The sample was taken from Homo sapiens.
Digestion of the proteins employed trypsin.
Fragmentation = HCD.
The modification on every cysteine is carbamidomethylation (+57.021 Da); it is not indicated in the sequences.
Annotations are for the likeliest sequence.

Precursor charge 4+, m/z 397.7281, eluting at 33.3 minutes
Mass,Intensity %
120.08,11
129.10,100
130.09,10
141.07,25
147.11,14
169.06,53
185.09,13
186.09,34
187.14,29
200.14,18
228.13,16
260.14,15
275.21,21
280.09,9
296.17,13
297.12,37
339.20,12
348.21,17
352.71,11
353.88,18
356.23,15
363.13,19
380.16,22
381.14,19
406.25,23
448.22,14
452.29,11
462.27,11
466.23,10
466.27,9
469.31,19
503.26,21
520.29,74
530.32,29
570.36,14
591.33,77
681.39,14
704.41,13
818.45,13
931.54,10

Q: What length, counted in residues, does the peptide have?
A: 14 residues long.

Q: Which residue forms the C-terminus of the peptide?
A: K, that is, lysine.

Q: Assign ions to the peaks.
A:
147.11  y1 +K
275.21  y2 +K
406.25  y3 +M
520.29  y4 +N
591.33  y5 +A
296.17  y5++
704.41  y6 +I
352.71  y6++
818.45  y7 +N
931.54  y8 +L
466.27  y8++
530.32  y9++ +K
353.88  y9+++
129.10  y1-H2O
130.09  y1-NH3
503.26  y4-NH3
169.06  b2-H2O
297.12  b3-H2O
186.09  internal-GQ
200.14  internal-LN-CO
228.13  internal-LN
260.14  internal-MK
356.23  internal-KLN
469.31  internal-IKLN

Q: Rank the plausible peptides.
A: EGQTIKLNIANMKK
Estimated probability: 0.99

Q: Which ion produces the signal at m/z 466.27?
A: m/z 466.27 is y8++: the last 8 residues (LNIANMKK), charge 2+.

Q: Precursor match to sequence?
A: The theoretical value, m/z 397.7276, yields a relative error of +1.2 ppm.

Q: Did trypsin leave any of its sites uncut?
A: After K6 and K13; 2 in total.

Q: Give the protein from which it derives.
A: Adaptin ear-binding coat-associated protein 2 (NECAP2, Q9NVZ3), residues 154 to 167.